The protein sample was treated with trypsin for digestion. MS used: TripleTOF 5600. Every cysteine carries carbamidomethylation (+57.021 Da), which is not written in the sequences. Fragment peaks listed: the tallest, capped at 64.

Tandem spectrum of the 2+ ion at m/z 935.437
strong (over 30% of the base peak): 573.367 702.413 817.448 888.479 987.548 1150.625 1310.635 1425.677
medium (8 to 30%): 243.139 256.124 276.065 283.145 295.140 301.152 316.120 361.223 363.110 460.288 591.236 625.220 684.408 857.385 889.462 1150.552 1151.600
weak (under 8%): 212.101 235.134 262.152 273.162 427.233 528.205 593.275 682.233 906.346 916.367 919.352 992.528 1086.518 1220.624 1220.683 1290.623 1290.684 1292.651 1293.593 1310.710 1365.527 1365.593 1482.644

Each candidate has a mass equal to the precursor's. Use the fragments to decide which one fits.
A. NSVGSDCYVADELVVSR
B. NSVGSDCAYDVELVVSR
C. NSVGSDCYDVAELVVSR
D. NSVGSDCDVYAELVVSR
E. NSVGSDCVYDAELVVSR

Pick A, NSVGSDCYVADELVVSR. Ion types: b and y; matched: 12 for A, 9 for B, 10 for C, 9 for D and 10 for E.

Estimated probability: 0.99
Peak assignments:
m/z 262.152: y2
m/z 276.065: int DC
m/z 283.145: b3-H2O
m/z 301.152: b3
m/z 361.223: y3
m/z 460.288: y4
m/z 573.367: y5
m/z 684.408: y6-H2O
m/z 702.413: y6
m/z 817.448: y7
m/z 888.479: y8
m/z 987.548: y9
m/z 1150.625: y10
m/z 1292.651: y11-H2O
m/z 1293.593: y11-NH3
m/z 1310.635: y11
m/z 1425.677: y12